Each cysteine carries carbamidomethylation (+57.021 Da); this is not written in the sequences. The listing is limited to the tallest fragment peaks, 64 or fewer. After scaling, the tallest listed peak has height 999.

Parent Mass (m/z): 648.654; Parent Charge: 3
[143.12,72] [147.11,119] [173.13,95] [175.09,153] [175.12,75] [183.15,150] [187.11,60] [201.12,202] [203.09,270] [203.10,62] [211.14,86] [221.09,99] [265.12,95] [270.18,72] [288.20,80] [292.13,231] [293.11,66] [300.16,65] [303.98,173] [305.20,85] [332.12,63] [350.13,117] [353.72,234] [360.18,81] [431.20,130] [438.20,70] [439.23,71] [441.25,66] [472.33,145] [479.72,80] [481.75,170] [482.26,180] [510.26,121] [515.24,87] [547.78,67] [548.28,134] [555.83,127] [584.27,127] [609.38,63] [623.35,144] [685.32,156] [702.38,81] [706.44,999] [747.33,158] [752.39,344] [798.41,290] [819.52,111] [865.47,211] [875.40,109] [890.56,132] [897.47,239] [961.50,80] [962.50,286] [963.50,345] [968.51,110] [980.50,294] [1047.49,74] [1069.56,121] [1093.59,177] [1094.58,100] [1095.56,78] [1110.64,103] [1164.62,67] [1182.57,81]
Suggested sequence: PRDQSYQTAVLEDFFK
Match confidence: 0.99
Modifications: none | Chemical formula: C88H130N22O28 | Monoisotopic mass: 1942.9425 Da | Intensity explained: 19% | Bond coverage: 9 of 15 | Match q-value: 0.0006 | From protein: peptidylprolyl isomerase (FKBP7, F6RD06) | Precursor neutral mass: 1942.940 Da | Order not shown by the fragments: P1-S5, E12-D13
Fragment assignments: 798.41 y6 | 897.47 y7 | 747.33 b6 | 685.32 y5 | 584.27 b5 | 1069.56 y9 | 147.11 y1 | 968.51 y8 | 875.40 b7 | 515.24 b9-H2O²⁺ | 479.72 b8-H2O²⁺ | 1047.49 b9 | 438.20 b7²⁺ | 441.25 y3

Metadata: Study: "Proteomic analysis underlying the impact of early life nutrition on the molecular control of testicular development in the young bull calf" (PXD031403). Sample species: Bos taurus. Enzymatic digestion was performed using trypsin. The spectra come from Q Exactive, and fragmentation was by HCD.